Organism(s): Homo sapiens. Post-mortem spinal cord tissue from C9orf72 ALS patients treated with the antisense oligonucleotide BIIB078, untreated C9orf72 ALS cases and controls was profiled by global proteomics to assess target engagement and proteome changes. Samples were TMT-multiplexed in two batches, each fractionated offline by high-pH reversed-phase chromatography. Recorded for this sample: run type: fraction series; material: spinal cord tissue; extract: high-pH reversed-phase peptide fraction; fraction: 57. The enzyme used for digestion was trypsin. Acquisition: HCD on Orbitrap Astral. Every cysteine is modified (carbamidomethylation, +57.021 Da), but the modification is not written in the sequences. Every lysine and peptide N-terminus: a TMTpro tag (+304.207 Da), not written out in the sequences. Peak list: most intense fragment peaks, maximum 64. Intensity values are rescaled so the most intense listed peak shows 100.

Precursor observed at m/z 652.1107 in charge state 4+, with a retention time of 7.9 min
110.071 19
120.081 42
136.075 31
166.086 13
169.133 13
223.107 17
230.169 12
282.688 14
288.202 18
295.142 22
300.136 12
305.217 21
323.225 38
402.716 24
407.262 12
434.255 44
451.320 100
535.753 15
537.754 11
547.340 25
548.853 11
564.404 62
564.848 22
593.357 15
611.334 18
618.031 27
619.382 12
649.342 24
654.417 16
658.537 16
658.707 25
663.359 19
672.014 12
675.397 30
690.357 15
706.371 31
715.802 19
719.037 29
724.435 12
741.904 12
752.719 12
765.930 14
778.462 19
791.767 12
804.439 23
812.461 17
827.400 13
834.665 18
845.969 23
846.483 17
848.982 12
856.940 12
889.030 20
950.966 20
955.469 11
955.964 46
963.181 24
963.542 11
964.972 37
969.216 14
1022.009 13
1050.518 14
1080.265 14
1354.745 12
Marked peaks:
mz,ion
434.255,b1
451.320,y1
547.340,b2
564.404,y2
663.359,internal-DKD
675.397,b3
741.904,b7++
778.462,y8++
804.439,b4
856.940,b9++
955.964,b11-H2O++
964.972,b11++
1050.518,b6
Matches:
1. ELQEMDKDDESLIK, probability 0.99
Theoretical neutral mass: 2604.4138 Da
Error: -0.0 ppm
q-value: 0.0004
Protein: Rho GDP-dissociation inhibitor 2 (ARHGDIB, P52566)
Location: 34-47
Protein's organism: Homo sapiens